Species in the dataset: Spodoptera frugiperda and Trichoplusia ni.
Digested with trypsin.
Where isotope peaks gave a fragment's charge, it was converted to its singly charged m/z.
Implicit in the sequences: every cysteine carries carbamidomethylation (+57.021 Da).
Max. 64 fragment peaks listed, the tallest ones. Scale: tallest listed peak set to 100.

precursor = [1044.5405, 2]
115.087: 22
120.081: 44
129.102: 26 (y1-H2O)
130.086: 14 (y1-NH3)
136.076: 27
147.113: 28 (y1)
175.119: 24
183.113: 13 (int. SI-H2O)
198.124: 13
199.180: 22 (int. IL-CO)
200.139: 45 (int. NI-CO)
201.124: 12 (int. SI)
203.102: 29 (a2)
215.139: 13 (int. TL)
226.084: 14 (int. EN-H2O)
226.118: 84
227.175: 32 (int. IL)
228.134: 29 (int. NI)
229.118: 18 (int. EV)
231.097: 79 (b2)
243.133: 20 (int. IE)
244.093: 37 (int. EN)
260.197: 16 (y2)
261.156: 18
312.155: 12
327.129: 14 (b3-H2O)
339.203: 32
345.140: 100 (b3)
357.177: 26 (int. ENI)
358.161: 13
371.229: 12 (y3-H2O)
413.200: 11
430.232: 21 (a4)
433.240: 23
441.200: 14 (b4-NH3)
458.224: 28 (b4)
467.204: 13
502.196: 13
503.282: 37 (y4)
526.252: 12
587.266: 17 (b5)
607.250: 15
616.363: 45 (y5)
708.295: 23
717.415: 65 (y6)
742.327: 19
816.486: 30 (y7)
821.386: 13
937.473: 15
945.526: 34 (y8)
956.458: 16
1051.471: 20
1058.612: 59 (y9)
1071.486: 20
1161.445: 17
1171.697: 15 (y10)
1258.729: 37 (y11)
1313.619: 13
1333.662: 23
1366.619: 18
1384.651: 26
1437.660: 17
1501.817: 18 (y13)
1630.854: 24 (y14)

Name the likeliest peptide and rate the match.
  TENIENESILEVTLNELK | firm

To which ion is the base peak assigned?
mz=345.140; ion=b3; description=the first 3 residues (TEN), charge 1+